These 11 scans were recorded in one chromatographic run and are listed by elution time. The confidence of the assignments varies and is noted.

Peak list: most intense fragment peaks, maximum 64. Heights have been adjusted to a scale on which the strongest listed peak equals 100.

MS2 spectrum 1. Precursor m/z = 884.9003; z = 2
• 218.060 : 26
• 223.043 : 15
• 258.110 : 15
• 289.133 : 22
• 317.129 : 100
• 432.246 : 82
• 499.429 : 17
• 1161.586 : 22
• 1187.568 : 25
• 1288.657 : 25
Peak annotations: [(218.060, "b2"), (258.110, "QE internal"), (289.133, "a3"), (317.129, "b3"), (432.246, "y4"), (1187.568, "y12")]
ID: C(cam)GVYTNAGQENAAPSTK as its M+1 isotope (confidence 90%)
Formula: C72H114N22O28S; Calculated monoisotopic mass: 1766.7894 Da

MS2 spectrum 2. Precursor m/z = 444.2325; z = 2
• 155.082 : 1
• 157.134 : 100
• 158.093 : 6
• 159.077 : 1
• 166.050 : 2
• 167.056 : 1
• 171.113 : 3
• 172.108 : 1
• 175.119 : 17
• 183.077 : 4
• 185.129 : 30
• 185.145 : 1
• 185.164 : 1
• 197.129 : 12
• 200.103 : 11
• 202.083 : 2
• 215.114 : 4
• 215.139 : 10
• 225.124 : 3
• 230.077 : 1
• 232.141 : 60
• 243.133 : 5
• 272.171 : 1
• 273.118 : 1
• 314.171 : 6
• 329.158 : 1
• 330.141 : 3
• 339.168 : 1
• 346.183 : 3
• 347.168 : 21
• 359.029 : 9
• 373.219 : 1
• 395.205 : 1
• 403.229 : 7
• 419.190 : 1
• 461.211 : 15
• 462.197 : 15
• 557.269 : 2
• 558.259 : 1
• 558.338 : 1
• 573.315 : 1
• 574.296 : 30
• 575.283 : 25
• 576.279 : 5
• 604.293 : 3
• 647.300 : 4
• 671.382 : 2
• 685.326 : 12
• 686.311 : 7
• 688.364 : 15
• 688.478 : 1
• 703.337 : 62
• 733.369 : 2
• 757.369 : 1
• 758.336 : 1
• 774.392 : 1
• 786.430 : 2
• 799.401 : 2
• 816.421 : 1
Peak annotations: [(157.134, "a2"), (158.093, "y1-NH3"), (175.119, "y1"), (185.129, "b2"), (202.083, "NN(deam)-CO internal"), (215.114, "y2-NH3"), (215.139, "IE-CO internal"), (225.124, "IE-H2O internal"), (230.077, "NN(deam) internal"), (232.141, "y2"), (243.133, "IE internal"), (314.171, "b3"), (329.158, "y3-H2O"), (330.141, "y3-NH3"), (347.168, "y3"), (461.211, "y4"), (557.269, "y5-NH3"), (574.296, "y5"), (685.326, "y6-H2O"), (686.311, "y6-NH3"), (703.337, "y6"), (799.401, "y7-NH3"), (816.421, "y7")]
ID: AIELNN(deam)GR (confidence 99%)
Formula: C36H62N12O14; Calculated monoisotopic mass: 886.4508 Da

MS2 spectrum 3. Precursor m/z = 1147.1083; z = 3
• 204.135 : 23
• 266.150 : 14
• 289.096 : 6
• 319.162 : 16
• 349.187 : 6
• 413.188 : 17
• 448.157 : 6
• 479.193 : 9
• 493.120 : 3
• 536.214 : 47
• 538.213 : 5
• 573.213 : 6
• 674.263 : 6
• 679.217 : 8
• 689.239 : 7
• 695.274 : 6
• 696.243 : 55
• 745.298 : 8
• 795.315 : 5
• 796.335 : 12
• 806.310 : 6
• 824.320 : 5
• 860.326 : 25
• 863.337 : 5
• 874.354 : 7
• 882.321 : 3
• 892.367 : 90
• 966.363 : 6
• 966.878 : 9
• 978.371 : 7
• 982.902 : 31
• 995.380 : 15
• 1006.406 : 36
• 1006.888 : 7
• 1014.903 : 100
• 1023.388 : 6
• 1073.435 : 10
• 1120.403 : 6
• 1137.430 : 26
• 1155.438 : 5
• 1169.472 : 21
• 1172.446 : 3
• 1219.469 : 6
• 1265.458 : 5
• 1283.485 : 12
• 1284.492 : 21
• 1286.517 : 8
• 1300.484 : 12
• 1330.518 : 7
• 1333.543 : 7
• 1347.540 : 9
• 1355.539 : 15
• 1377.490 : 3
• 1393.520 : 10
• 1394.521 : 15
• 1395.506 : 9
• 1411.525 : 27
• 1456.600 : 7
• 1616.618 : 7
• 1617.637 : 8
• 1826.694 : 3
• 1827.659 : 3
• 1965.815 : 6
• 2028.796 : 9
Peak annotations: [(204.135, "y2"), (266.150, "PPA internal"), (289.096, "C(cam)Q internal"), (319.162, "y3"), (413.188, "PPAM(ox) internal"), (479.193, "y4"), (493.120, "C(cam)GC(cam)D internal"), (536.214, "y5"), (573.213, "PPAM(ox)C(cam) internal"), (674.263, "PPAM(ox)C(cam)T internal"), (679.217, "y6-NH3"), (689.239, "PVC(cam)GC(cam)D internal"), (695.274, "b6"), (696.243, "y6"), (795.315, "y7"), (806.310, "b7-H2O"), (824.320, "b7"), (863.337, "b8-H2O"), (874.354, "y8-H2O"), (882.321, "y15²⁺"), (892.367, "y8"), (966.363, "y17²⁺"), (982.902, "y18-CH4SO²⁺"), (995.380, "b9"), (1006.406, "y9"), (1014.903, "y18²⁺"), (1169.472, "y10"), (1265.458, "b11-H2O"), (1283.485, "b11"), (1284.492, "y11"), (1355.539, "y12"), (1393.520, "b12-H2O"), (1394.521, "b12-H2O isotope"), (1411.525, "b12"), (1456.600, "y13"), (1616.618, "y14"), (2028.796, "y18")]
ID: IATDM(diox)MEGNC(cam)QQPPAM(ox)C(cam)TADYNPVC(cam)GC(cam)DGK (confidence 45%); alternatively IATDMM(diox)EGNC(cam)QQPPAM(ox)C(cam)TADYNPVC(cam)GC(cam)DGK (confidence 40%)

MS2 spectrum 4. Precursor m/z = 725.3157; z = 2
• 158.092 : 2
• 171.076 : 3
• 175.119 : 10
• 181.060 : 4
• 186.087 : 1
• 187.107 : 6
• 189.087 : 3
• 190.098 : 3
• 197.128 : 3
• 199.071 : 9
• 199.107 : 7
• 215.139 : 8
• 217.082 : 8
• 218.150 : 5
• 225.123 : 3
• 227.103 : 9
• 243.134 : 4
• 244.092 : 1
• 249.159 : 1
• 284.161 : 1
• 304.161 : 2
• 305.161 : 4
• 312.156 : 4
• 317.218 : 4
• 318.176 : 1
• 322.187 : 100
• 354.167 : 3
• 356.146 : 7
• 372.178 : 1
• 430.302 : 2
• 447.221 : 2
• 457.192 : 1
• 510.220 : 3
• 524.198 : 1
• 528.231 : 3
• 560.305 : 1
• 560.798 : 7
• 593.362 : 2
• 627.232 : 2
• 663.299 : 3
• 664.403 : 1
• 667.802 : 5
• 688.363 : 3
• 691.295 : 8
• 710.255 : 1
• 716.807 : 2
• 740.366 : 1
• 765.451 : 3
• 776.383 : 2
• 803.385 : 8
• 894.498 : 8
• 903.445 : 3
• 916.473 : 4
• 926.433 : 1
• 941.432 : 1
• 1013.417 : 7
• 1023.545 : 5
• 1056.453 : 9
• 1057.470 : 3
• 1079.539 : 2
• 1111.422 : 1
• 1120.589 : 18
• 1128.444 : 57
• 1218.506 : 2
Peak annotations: [(158.092, "y1-NH3"), (175.119, "y1"), (187.107, "a2"), (305.161, "y2-NH3"), (322.187, "y2"), (524.198, "b5"), (667.802, "y12²⁺"), (710.255, "b7"), (716.807, "prec-NH3²⁺"), (740.366, "y6"), (926.433, "y8"), (1013.417, "b10"), (1128.444, "b11"), (1218.506, "y11-NH3")]
ID: DVTGEGEFVGDFR plus a sodium ion in place of a proton (+21.982 Da), site not determined (confidence 90%)

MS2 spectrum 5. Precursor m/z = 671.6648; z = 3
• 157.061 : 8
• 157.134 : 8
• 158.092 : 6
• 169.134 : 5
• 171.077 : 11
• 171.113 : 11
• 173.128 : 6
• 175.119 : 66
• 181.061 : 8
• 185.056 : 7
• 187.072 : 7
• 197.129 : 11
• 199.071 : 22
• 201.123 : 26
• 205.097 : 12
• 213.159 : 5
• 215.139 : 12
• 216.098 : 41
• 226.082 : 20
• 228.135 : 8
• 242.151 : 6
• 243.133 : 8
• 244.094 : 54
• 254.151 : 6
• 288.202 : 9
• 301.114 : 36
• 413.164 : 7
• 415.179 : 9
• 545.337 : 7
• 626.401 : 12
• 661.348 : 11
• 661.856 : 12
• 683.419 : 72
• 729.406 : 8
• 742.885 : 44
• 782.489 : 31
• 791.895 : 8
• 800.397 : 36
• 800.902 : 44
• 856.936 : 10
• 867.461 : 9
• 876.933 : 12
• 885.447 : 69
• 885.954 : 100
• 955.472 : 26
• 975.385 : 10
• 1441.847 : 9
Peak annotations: no ion series assigned
ID: no confident match

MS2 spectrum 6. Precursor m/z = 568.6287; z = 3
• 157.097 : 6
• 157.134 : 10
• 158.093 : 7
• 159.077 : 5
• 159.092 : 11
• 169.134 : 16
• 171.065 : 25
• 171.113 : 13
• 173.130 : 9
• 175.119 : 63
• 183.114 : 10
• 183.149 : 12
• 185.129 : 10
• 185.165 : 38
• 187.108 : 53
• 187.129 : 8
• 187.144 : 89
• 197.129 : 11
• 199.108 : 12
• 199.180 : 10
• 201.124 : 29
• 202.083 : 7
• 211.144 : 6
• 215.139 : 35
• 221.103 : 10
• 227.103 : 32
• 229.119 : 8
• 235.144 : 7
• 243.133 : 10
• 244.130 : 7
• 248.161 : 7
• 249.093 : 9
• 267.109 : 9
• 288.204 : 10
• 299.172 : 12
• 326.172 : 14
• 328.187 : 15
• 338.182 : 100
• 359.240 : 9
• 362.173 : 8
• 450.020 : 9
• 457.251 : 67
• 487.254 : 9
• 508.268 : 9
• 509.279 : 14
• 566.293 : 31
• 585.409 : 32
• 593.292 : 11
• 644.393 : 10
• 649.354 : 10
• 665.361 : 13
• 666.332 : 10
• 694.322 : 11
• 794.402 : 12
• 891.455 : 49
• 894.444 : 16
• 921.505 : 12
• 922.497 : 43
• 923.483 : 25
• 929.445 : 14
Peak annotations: [(158.093, "y1-NH3"), (175.119, "y1"), (227.103, "b2-NH3"), (244.130, "b2"), (326.172, "PVE internal"), (328.187, "VID internal"), (338.182, "y2"), (487.254, "b4"), (566.293, "y4"), (665.361, "y5"), (794.402, "y6"), (891.455, "y7")]
ID: KDDKPVEPEVIDYR as its M+1 isotope (confidence 99%)
Formula: C75H119N19O26; Calculated monoisotopic mass: 1701.8574 Da

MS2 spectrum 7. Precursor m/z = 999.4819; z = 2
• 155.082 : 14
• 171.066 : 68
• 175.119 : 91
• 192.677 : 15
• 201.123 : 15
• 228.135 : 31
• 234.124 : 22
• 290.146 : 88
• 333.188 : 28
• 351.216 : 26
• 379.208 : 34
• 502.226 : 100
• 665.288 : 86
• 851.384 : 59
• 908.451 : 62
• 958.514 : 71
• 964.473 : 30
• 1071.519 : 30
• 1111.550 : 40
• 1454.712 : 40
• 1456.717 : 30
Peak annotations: [(175.119, "y1"), (201.123, "LS internal"), (228.135, "b2"), (290.146, "y2"), (502.226, "y4"), (665.288, "y5"), (851.384, "y7"), (964.473, "y8"), (1111.550, "y9"), (1454.712, "y12")]
ID: LNEDATELFLSVYPDDR as its M+1 isotope (confidence 99%)
Formula: C88H133N21O32; Calculated monoisotopic mass: 1995.9426 Da

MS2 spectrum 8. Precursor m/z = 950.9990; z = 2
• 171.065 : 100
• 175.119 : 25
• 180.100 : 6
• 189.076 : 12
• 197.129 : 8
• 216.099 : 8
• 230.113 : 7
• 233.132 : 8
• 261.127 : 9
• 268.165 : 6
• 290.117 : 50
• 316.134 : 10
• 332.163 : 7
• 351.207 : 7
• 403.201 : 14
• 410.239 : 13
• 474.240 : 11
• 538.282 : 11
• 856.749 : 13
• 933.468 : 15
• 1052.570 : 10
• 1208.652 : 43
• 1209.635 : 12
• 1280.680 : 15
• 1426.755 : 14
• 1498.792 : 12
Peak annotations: [(290.117, "b3"), (332.163, "AM(ox)L internal"), (403.201, "b4"), (410.239, "b5-CH4SO"), (474.240, "b5"), (538.282, "y4"), (1052.570, "y9"), (1208.652, "y11"), (1426.755, "y13")]
ID: AAM(ox)LAFAGVVTQSVLYDK as its M+1 isotope (confidence 90%)
Formula: C86H138N20O26S; Calculated monoisotopic mass: 1898.9812 Da

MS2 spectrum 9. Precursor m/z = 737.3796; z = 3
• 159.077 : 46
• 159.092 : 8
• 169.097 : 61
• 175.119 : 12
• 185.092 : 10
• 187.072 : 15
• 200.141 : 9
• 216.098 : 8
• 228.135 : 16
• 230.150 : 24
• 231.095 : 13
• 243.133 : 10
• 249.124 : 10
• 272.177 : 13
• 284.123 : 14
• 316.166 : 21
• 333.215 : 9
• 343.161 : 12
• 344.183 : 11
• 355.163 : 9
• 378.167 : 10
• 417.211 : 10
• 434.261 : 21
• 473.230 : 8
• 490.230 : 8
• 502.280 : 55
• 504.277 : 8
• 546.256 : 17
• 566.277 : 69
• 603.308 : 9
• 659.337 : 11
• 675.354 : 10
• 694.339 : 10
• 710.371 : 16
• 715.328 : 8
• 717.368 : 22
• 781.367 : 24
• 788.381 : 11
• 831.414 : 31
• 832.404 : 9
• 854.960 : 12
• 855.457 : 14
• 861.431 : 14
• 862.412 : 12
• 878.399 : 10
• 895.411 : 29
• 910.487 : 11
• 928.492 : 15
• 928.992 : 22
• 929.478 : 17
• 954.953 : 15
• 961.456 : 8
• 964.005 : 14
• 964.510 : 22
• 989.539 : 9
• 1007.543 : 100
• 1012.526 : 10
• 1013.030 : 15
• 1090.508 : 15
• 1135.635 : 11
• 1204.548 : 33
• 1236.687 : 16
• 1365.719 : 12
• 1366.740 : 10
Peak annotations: no ion series assigned
ID: not identified

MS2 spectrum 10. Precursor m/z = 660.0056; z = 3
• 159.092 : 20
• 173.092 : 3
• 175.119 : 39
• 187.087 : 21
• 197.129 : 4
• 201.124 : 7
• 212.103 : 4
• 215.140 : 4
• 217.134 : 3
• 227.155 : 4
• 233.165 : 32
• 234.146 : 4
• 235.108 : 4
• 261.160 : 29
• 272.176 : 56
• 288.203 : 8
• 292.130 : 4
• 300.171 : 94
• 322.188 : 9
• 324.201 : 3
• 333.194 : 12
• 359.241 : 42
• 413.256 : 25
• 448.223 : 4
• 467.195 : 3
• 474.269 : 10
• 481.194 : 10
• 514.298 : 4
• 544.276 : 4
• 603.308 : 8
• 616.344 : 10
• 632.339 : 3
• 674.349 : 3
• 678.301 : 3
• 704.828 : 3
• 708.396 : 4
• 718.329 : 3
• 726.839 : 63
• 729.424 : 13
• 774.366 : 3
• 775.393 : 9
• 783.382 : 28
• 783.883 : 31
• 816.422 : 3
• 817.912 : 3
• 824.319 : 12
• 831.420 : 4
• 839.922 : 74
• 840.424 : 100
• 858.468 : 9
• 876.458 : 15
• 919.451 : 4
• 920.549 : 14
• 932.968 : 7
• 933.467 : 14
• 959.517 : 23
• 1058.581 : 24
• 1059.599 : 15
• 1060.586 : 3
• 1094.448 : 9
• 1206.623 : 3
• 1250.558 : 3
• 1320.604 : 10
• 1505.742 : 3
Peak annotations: no ion series assigned
ID: unidentified

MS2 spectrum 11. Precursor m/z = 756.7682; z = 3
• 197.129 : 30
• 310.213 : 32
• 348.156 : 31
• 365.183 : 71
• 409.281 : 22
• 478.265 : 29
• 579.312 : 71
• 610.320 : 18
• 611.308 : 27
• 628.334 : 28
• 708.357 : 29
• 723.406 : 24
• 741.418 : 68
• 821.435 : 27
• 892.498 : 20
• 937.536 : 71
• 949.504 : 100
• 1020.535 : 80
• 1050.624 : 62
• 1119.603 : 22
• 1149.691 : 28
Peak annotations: [(197.129, "PV internal"), (310.213, "IPV internal"), (348.156, "y2-NH3"), (365.183, "y2"), (409.281, "PVLV internal"), (478.265, "y3"), (579.312, "y4"), (610.320, "b6-H2O"), (611.308, "b6-NH3"), (628.334, "b6"), (708.357, "y5"), (723.406, "b7-H2O"), (741.418, "b7"), (821.435, "y6"), (937.536, "b9"), (949.504, "y8"), (1020.535, "y9"), (1050.624, "b10"), (1119.603, "y10"), (1149.691, "b11")]
ID: IGTENLIPVLVVAGALETLW(diox)K (confidence 90%)
Formula: C105H174N24O31; Calculated monoisotopic mass: 2267.2777 Da

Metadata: Log-phase biomass pooled from duplicate cultures; SDS/HEPES lysis, DTT/iodoacetamide, magnetic bead (SP3-like) cleanup, overnight trypsin digestion; reverse-phase LC-MS/MS on a Q Exactive, technical triplicate injections, spectral counting. Conditions of this sample: organism: Thalassiosira pseudonana; strain: CCMP1335; material: whole cells; treatment: cobalt added (no zinc); time: log phase; medium: EDTA-buffered trace metal seawater medium. The proteins underwent trypsin digestion. Acquisition instrument: Q Exactive.